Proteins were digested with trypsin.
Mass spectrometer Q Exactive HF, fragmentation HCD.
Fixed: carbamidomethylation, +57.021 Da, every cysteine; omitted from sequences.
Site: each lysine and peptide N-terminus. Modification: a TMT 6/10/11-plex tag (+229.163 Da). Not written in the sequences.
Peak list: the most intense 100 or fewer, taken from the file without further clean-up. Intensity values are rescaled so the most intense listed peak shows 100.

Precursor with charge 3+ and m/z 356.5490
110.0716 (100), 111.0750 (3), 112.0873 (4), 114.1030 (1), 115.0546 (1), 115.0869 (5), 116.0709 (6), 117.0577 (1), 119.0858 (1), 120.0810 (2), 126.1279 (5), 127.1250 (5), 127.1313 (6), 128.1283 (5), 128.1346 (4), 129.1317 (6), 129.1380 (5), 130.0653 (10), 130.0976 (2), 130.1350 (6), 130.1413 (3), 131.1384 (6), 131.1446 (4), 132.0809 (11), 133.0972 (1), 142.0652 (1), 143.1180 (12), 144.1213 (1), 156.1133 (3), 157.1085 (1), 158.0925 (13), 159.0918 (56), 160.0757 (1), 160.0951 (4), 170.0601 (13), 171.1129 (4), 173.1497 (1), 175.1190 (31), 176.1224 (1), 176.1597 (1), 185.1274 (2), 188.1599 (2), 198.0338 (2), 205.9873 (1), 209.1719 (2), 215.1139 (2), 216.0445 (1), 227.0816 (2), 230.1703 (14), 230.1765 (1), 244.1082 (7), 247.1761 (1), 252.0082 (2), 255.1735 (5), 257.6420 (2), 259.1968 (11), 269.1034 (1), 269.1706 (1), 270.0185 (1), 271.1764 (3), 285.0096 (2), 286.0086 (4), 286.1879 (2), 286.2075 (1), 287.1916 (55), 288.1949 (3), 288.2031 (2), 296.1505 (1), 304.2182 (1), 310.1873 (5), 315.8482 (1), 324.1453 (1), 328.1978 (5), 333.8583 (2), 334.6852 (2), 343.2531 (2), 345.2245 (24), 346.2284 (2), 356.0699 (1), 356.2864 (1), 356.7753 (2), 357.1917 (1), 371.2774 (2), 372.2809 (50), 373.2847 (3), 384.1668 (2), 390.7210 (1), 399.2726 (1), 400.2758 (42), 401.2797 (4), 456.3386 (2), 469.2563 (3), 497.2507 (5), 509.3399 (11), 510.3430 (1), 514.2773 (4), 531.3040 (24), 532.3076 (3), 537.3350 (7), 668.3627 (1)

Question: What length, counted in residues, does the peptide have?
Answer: A total of 7 residues.

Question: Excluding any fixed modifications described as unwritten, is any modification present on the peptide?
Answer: Modifications to report: none.

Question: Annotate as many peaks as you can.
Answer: y1 at 175.1190 | y2 at 288.2031 | y3 at 345.2245 | y4 at 531.3040 | y5 at 668.3627 | y5^2+ at 334.6852 | b1 at 287.1916 | b2 at 400.2758 | b3 at 537.3350 | b3^2+ at 269.1706 | b5^2+ at 390.7210 | y1-18 at 157.1085 | y1-17 at 158.0925 | y2-17 at 271.1764 | y3-17 at 328.1978 | y4-17 at 514.2773 | y4-17^2+ at 257.6420 | a1 at 259.1968 | a2 at 372.2809 | a3 at 509.3399 | int(GL-28) at 143.1180 | int(GL) at 171.1129 | int(WG) at 244.1082 | int(HW-28) at 296.1505 | int(HW) at 324.1453 | int(WGL) at 357.1917 | immonium H at 110.0716 | immonium R-17 at 112.0873 | immonium W at 159.0918 | intact tag at 230.1703 | reporter ion at 126.1279 | reporter ion at 127.1250 | reporter ion at 127.1313 | reporter ion at 128.1283 | reporter ion at 128.1346 | reporter ion at 129.1317 | reporter ion at 129.1380 | reporter ion at 130.1350 | reporter ion at 130.1413 | reporter ion at 131.1384 | reporter ion at 131.1446 | immonium H isotope at 111.0750 | int(GL-28) isotope at 144.1213 | immonium W isotope at 160.0951 | y1 isotope at 176.1224 | b1 isotope at 288.1949 | y3 isotope at 346.2284 | a2 isotope at 373.2847 | b2 isotope at 401.2797 | a3 isotope at 510.3430 | y4 isotope at 532.3076

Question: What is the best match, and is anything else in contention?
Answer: GLHWGLR
Assignment confidence: confident

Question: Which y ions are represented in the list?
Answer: y1, y2, y3, y4 and y5.

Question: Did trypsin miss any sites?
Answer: There are none.